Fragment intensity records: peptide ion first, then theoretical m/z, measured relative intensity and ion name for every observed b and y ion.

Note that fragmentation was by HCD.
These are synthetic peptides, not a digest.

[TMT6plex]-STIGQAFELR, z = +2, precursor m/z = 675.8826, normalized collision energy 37
<peaks>
175.119 6098 y1
288.203 9999 y2
317.202 2500 b1
382.208 700 y6 2+
417.246 600 y3
418.250 3501 b2
531.334 3701 b3
564.314 700 y4
588.355 2199 b4
635.351 1100 y5
716.414 5898 b5
763.410 500 y6
787.451 7402 b6
820.431 3798 y7
933.515 2099 y8
934.520 3300 b7
1034.563 2400 y9
1063.562 4799 b8
1176.646 1600 b9
</peaks>

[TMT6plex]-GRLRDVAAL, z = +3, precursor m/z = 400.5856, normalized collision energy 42
<peaks>
132.102 9999 y1
203.139 2175 y2
222.150 2610 b2 2+
356.743 3043 b4 2+
414.256 7829 b5 2+
443.293 870 b2
463.790 5654 b6 2+
499.309 2175 b7 2+
556.377 1305 b3
</peaks>

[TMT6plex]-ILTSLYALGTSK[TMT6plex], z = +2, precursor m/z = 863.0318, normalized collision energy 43
<peaks>
343.254 9999 b1
376.276 2800 y1
456.338 5097 b2
463.308 2600 y2
557.386 3401 b3
564.355 1500 y3
621.377 4099 y4
644.418 4599 b4
734.461 2099 y5
757.502 2800 b5
805.498 1899 y6
920.565 2099 b6
968.561 1300 y7
991.603 1500 b7
1081.646 300 y8
1104.687 400 b8
1161.708 200 b9
1168.677 400 y9
1269.725 400 y10
1382.809 200 y11
</peaks>

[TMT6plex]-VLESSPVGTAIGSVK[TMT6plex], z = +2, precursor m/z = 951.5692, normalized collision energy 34
<peaks>
329.239 4599 b1
376.276 9999 y1
442.323 3401 b2
475.344 900 y2
562.376 1600 y3
571.365 4899 b3
619.398 4199 y4
658.397 3200 b4
732.482 1500 y5
745.429 8398 b5
803.519 1899 y6
904.567 1300 y7
941.551 3100 b7
961.588 5800 y8
1099.620 1200 b9
1157.709 7699 y10
1170.657 1600 b10
1244.741 1500 y11
1283.741 1500 b11
1331.773 2500 y12
1427.794 800 b13
1460.816 800 y13
1573.900 1800 y14
</peaks>

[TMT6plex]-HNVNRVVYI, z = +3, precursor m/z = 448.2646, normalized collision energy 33
<peaks>
132.102 2199 y1
184.118 300 b1 2+
241.140 1100 b2 2+
290.674 200 b3 2+
295.165 1300 y2
367.229 1700 b1
425.746 3899 b5 2+
475.280 4699 b6 2+
481.272 700 b2
524.814 9999 b7 2+
606.346 3999 b8 2+
649.403 200 y5
763.446 1000 y6
862.515 300 y7
1048.621 100 b7
</peaks>